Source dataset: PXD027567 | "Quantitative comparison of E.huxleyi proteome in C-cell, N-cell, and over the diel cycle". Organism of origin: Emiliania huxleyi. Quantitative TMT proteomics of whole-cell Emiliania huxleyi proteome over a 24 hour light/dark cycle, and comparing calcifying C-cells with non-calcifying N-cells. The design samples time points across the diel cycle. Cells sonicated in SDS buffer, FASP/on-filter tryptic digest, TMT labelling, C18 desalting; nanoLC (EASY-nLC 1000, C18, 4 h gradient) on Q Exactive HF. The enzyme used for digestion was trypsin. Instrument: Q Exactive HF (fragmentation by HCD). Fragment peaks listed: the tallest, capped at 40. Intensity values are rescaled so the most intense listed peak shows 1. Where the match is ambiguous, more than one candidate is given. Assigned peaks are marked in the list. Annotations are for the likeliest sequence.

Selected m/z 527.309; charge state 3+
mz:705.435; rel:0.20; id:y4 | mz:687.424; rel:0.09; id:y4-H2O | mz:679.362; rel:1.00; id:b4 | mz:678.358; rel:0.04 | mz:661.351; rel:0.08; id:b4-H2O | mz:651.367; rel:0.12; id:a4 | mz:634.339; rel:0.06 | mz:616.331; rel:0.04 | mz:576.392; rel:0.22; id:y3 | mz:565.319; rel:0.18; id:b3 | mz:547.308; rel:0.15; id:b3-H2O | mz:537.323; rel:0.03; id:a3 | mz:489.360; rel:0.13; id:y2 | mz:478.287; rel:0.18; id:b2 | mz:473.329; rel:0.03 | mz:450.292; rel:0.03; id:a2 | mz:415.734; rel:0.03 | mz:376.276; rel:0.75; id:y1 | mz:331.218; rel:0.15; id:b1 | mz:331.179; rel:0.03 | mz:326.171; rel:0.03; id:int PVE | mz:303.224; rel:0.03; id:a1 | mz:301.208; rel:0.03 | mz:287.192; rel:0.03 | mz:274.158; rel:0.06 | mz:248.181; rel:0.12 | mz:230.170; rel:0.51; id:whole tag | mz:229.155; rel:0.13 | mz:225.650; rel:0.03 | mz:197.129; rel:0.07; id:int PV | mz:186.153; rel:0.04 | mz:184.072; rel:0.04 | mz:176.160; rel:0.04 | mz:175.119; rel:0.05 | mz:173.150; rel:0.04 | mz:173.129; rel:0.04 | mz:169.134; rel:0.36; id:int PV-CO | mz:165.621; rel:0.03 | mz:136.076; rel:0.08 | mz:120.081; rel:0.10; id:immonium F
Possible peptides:
  [TMT6plex]-TFSNPVESLK[TMT6plex] (prob. 0.99)
Matched intensity: 82% | Cleavages seen: 8 of 9 | Protein: Geranylgeranyl diphosphate reductase, chloroplastic (EMIHUDRAFT_432259, R1C779) | Position in protein: 444-453 | Protein's organism: Emiliania huxleyi | Observed mass: 1578.905 Da | Residues the ladder does not order: P5-V6